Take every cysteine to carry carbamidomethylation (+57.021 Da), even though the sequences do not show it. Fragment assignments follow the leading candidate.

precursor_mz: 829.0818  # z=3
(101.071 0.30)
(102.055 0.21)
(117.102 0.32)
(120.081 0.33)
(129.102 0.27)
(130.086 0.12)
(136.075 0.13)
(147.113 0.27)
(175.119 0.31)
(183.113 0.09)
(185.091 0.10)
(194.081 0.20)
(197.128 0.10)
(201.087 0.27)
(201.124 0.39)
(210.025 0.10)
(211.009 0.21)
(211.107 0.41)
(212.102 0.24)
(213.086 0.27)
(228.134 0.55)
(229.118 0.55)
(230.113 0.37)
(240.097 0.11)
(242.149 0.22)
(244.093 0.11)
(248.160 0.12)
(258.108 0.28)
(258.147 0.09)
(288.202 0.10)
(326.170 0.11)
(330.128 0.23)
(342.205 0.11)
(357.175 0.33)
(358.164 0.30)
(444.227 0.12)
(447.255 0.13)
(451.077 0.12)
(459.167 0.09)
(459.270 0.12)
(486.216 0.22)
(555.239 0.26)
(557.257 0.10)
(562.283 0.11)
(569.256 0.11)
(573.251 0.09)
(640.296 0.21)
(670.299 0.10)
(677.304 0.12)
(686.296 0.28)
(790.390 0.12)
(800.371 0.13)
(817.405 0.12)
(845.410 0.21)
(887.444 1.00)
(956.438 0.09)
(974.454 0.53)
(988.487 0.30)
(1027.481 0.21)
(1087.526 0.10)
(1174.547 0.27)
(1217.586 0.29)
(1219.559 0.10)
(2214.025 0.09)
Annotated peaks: {"147.113": "y1", "248.160": "y2", "447.255": "y4", "562.283": "y5", "677.304": "y6", "790.390": "y7", "887.444": "y8", "444.227": "y8²⁺", "988.487": "y9", "1217.586": "y11", "228.134": "b2", "357.175": "b3", "486.216": "b4", "557.257": "b5", "686.296": "b6", "1027.481": "b9", "129.102": "y1-H2O", "130.086": "y1-NH3", "211.107": "b2-NH3", "326.170": "internal PLN[+0.9840]", "330.128": "internal EEA", "569.256": "internal PLN[+0.9840]DQ", "640.296": "internal PLN[+0.9840]DQA", "101.071": "immonium Q", "102.055": "immonium E"}
ID: VQEEAEILDIQTQTPLN[+0.9840]DQATK - secure, 99%
PTMs: deamidation on N17 | Chemical formula: C105H173N27O42 | Error: +0.2 ppm | Protein match: A-kinase anchor protein 5 (AKAP5, P24588) | Precursor neutral mass: 2484.224 Da

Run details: The sample analysed here came from Homo sapiens. For digestion, trypsin was used. Ions fragmented via HCD.